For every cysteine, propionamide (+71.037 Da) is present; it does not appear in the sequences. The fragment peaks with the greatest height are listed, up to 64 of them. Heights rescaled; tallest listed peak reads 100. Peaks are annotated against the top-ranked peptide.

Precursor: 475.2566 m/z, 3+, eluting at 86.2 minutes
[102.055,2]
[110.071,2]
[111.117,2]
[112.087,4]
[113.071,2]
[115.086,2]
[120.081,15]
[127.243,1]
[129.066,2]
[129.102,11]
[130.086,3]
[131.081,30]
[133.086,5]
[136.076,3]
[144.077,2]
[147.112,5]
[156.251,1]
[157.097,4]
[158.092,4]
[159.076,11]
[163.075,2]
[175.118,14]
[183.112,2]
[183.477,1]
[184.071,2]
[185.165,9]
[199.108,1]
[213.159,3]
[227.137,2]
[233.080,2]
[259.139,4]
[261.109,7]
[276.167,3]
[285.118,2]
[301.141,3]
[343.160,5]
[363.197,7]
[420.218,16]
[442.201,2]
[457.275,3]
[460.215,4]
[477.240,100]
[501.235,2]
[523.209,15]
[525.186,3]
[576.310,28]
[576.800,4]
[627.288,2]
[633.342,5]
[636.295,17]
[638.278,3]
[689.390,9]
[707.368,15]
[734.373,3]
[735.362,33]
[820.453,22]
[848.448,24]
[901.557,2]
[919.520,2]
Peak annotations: y1 (175.118), y2 (276.167), y3 (363.197), y4 (420.218), y5 (477.240), y6 (576.310), y7 (689.390), y11++ (576.800), y12++ (633.342), b2 (159.076), b5 (523.209), b6 (636.295), b7 (735.362), b8 (848.448), y1-NH3 (158.092), y2-NH3 (259.139), y5-NH3 (460.215), a2 (131.081), a7 (707.368), a8 (820.453), int(VG-CO) (129.102), int(VG) (157.097), int(IV-CO) (185.165), int(IV) (213.159), immonium R-NH3 (112.087)
Candidate peptides: {"SAINDIVLVGGSTR plus a sodium ion in place of a proton (+21.982 Da), site not determined": 0.90}
From protein: Heat shock 70 kDa protein cognate 4 (A0A8R2A6W2) | Residues: 330-343 | Organism: Acyrthosiphon pisum

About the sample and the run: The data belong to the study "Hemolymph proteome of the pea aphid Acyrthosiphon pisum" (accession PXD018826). The sample comes from Acyrthosiphon pisum. The study asks whether facultative bacterial symbionts of the pea aphid affect phenoloxidase, a key innate immune enzyme, in hemolymph under normal and stressed conditions. For the proteomics part, cell-free hemolymph pooled from adults of one aphid clone was separated on 2D gels and major spots were identified by LC-MS/MS. The sample: strain: LL01; material: hemolymph; extract: hemolymph supernatant, 2D gel spot, trypsin digest; fraction: 2D gel spot 7. For digestion, trypsin was used. Mass spectrometer used: Q Exactive.